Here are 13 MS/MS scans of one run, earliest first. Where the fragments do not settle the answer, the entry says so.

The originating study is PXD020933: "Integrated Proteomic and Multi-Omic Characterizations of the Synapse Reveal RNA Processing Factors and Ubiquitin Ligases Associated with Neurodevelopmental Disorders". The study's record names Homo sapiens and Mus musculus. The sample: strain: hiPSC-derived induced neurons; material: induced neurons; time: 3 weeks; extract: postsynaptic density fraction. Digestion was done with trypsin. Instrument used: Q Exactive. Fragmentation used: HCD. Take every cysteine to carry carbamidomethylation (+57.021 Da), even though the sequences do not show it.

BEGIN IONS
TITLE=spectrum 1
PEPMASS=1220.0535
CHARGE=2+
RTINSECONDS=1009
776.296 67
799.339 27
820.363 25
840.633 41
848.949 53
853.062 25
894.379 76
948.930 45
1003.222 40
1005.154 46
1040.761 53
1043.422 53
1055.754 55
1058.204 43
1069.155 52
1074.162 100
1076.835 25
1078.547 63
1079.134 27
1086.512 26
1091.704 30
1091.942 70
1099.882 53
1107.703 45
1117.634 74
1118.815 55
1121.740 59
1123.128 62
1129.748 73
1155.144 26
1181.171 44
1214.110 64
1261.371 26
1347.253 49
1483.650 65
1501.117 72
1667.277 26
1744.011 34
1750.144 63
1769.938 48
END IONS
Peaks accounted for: no assignments
Candidate sequences: none found
Neutral mass: 2438.092 Da

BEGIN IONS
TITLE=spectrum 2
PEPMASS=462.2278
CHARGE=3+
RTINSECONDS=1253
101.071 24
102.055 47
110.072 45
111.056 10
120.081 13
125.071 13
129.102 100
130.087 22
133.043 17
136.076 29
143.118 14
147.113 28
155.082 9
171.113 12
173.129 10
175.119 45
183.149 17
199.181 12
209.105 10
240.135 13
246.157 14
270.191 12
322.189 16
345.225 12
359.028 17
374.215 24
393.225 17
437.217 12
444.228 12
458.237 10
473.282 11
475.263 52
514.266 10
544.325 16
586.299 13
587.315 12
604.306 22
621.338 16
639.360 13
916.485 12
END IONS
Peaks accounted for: y4 475.263 | E immonium 102.055 | H immonium 110.072 | y1 175.119 | y3 374.215 | Q immonium 101.071 | y5 604.306 | C(cam) immonium 133.043 | b4 393.225 | b6 621.338 | b3 322.189 | y2 246.157 | y5-H2O 586.299 | internal HALD 437.217 | y4-NH3 458.237
Candidate sequences: {"LAHALDCETQAR": "99%"}
PTMs: only the fixed ones; Mass error: +3.7 ppm; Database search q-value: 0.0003; From protein: Protocadherin-16 (DCHS1, Q96JQ0); Residues: 2661-2672; Species: Homo sapiens; Neutral mass: 1383.662 Da

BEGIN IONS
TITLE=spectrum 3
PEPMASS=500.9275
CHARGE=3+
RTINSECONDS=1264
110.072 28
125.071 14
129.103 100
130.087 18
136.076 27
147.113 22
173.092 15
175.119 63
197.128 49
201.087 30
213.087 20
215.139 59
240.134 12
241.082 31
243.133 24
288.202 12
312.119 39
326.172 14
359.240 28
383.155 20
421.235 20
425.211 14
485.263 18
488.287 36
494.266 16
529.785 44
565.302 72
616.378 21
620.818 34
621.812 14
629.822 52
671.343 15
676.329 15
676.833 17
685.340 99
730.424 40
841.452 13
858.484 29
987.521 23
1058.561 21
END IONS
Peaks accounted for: no assignments
Candidate sequences: not identified
Neutral mass: 1499.761 Da

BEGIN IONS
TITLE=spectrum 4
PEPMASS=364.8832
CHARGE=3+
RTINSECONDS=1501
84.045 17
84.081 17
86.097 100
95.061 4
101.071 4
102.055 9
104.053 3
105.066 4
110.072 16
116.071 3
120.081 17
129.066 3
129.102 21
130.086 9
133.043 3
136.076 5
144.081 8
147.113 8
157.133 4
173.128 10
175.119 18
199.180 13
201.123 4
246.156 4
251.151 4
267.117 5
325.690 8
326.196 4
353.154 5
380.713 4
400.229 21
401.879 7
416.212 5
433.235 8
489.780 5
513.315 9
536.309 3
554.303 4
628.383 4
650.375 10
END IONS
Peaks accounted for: L/I immonium 86.097 | y3 400.229 | y1 175.119 | Q-NH3 immonium 84.045 | H immonium 110.072 | a2 199.180 | y5 650.375 | internal LS-CO 173.128 | y4 513.315 | y5++ 325.690 | y7++ 433.235 | internal SQH 353.154 | y8++ 489.780 | internal LS 201.123 | Q immonium 101.071 | internal HL 251.151
Candidate sequences: {"LLSQHLPQR via the M+1 peak": "90%"}
PTMs: none; Neutral mass: 1091.628 Da (M+1 peak)

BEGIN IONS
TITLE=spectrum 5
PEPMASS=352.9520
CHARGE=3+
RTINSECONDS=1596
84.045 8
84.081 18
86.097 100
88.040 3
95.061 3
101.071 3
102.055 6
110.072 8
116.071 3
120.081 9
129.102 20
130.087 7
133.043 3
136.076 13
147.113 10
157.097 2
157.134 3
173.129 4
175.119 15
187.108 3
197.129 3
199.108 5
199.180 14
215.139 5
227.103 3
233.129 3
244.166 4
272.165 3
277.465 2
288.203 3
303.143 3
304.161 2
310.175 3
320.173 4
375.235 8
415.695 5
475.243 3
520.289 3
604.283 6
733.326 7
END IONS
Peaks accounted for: no assignments
Candidate sequences: no confident match
Neutral mass: 1055.834 Da

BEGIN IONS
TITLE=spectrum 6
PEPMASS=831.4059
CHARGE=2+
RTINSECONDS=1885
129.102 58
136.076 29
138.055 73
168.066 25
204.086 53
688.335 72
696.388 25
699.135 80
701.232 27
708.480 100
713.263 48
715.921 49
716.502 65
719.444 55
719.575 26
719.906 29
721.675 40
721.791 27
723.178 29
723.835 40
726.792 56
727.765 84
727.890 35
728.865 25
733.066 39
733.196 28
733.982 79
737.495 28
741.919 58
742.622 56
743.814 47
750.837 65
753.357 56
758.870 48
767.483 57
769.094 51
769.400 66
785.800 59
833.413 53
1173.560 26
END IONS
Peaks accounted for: no assignments
Candidate sequences: unidentified
Neutral mass: 1660.797 Da

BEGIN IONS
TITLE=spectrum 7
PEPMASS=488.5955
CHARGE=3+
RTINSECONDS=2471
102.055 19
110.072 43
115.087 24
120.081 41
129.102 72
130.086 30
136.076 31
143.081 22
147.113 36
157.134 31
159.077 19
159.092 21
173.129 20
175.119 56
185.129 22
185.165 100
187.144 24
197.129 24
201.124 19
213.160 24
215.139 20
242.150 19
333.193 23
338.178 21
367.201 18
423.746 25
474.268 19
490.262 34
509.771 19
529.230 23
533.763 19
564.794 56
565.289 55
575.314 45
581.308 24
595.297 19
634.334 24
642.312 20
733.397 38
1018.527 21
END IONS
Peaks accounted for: y1-H2O 129.102 | y6 733.397 | y1 147.113 | y1-NH3 130.086 | y7++ 423.746 | a2 115.087 | b2 143.081 | E immonium 102.055 | y6++ 367.201
Candidate sequences: {"AAAGLM(+15.99)SLLREMGK": "65%"}
Neutral mass: 1462.765 Da

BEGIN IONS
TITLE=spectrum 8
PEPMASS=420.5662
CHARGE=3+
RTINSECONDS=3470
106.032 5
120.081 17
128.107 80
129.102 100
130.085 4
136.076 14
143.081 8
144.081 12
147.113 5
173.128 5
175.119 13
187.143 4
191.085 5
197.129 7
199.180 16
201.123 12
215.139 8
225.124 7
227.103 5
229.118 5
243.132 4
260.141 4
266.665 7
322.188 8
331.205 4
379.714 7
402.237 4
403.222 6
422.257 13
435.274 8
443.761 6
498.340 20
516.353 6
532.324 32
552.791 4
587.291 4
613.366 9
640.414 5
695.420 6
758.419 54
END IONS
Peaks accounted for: no assignments
Candidate sequences: no confident match
Neutral mass: 1258.677 Da

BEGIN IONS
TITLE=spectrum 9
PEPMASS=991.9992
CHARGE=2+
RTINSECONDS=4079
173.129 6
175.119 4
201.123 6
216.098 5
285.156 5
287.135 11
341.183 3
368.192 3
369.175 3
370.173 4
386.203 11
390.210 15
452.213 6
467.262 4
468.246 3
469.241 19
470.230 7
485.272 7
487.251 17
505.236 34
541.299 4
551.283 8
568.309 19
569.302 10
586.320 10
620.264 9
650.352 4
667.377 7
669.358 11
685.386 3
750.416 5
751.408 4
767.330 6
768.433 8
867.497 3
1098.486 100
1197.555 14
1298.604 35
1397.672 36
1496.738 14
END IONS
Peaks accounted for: no assignments
Candidate sequences: unidentified
Neutral mass: 1981.984 Da

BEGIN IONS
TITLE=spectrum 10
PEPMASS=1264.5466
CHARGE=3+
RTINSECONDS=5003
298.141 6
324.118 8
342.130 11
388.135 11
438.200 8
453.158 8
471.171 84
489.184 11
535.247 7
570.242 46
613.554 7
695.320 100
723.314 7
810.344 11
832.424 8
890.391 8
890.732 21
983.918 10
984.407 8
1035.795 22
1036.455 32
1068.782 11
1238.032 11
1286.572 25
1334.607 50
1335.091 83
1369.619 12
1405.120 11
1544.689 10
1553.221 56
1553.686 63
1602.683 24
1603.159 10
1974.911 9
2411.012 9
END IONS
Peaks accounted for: no assignments
Candidate sequences: no confident match
Neutral mass: 3790.618 Da

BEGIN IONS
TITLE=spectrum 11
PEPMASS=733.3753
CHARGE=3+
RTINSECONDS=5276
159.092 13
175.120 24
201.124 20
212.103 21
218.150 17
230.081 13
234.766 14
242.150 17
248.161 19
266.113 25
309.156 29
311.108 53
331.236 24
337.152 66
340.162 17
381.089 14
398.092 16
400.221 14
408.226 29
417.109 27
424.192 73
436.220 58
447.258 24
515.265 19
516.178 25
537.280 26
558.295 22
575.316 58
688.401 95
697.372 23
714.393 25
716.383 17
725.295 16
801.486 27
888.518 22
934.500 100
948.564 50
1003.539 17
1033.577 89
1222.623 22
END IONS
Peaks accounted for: no assignments
Candidate sequences: not identified
Neutral mass: 2197.104 Da

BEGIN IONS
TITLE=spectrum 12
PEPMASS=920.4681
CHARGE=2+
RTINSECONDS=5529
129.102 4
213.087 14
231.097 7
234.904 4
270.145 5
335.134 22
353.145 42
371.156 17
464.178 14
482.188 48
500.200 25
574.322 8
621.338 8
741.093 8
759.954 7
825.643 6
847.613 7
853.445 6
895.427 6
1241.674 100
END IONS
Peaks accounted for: y12 1241.674 | b5-H2O 482.188 | b4-H2O 353.145 | b5 500.200 | b4 371.156 | internal TE-H2O 213.087 | y12++ 621.338 | y5 574.322 | internal TE 231.097 | internal PTA 270.145 | y1-H2O 129.102
Candidate sequences: {"(-17.03)-QASTEVPTAADLVNAIEK": "60%"}
Neutral mass: 1838.922 Da

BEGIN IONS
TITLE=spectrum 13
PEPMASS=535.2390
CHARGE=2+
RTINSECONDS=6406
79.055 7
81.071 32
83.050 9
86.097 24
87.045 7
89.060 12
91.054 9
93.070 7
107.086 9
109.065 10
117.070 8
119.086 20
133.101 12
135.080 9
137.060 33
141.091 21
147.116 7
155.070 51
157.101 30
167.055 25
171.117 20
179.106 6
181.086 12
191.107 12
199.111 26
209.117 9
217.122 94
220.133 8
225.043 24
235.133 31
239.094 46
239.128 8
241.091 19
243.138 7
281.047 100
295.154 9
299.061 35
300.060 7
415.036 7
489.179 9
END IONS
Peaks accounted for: no assignments
Candidate sequences: not identified
Neutral mass: 1068.463 Da